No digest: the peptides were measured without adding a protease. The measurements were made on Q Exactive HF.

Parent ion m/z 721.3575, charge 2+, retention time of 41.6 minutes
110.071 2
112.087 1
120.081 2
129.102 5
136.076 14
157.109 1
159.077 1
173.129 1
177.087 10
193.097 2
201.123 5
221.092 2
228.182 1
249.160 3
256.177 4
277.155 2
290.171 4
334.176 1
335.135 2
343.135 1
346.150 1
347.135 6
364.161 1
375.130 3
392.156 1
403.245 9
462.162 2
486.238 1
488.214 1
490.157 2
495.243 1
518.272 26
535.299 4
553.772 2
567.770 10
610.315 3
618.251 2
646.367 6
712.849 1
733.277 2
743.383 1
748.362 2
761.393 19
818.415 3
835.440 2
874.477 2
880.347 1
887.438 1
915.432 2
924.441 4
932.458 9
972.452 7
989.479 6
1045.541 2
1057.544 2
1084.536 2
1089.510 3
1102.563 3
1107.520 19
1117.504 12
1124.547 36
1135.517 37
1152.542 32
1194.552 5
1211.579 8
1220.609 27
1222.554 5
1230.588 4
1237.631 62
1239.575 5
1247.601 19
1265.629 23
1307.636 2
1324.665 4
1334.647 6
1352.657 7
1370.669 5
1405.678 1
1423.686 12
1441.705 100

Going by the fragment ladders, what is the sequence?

Taking the precursor at m/z 721.3575 with its charge of 2+, we get a neutral mass of 1440.700 Da.

y series, C-terminal end first, starting from the mass of water plus a proton (19.018):
y2 177.087: +158.069 = possibly A + S, or G + T
y3 290.171: +113.084 = L/I
y? 924.441: +634.270 = a stretch that the mass alone does not identify
Remaining mass between the last y ion and MH+: 517.27 = a stretch that the mass alone does not identify

Stepping through the b ions from the N-terminus, beginning from a proton (1.007):
b2 256.177: +255.170 = possibly R + V
b3 403.245: +147.068 = F
b4 518.272: +115.027 = D
b5 646.367: +128.095 = K
b6 761.393: +115.026 = D
b7 818.415: +57.022 = G
b8 932.458: +114.043 = N
b9 989.479: +57.021 = G
b10 1152.542: +163.063 = Y
b11 1265.629: +113.087 = L/I
b12 1352.657: +87.028 = S
Spacing between the final b ion and MH+ minus water: 71.04 = A

These steps get as far as {255.170}FDKDGNGYLSA, leaving the gaps open. Each L may be isoleucine.

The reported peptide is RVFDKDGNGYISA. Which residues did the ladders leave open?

The gap of 255.170 is RV, calculated 255.170.
Calculated mass 1440.700 Da; observed 1440.700 Da.

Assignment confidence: high, 99%
Marked peaks:
imm(R-NH3): 112.09
imm(F): 120.08
imm(Y): 136.08
y2-H2O: 159.08
int(IS-CO): 173.13
y2: 177.09
int(GY-CO): 193.10
int(IS): 201.12
int(GY): 221.09
a2: 228.18
int(YI-CO): 249.16
b2: 256.18
int(YI): 277.16
y3: 290.17
int(GYI): 334.18
int(NGY): 335.14
int(GNGY): 392.16
b3: 403.25
b9-H2O^2+: 486.24
b9^2+: 495.24
b4: 518.27
b10-H2O^2+: 567.77
b5: 646.37
precursor-NH3^2+: 712.85
b6-H2O: 743.38
b6: 761.39
b7: 818.42
b8-NH3: 915.43
y9: 924.44
b8: 932.46
b9-NH3: 972.45
b9: 989.48
a10: 1124.55
b10-NH3: 1135.52
b10: 1152.54
a11: 1237.63
b11: 1265.63
a12: 1324.67
b12-H2O: 1334.65
b12: 1352.66
precursor: 1441.71